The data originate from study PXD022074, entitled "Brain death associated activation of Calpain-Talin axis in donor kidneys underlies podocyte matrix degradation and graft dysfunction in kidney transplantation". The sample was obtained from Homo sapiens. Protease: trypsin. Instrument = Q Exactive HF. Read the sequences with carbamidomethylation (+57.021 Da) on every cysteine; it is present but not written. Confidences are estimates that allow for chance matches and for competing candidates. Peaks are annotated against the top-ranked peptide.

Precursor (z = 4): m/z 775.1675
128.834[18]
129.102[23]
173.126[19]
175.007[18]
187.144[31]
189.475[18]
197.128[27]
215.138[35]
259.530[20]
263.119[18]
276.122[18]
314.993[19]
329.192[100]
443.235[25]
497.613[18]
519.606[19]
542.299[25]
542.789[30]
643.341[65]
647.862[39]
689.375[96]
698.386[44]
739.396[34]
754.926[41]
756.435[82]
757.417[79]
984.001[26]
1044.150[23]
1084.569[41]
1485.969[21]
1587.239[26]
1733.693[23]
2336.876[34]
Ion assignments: no ion series assigned
Hits: no reliable match
Observed mass: 3096.641 Da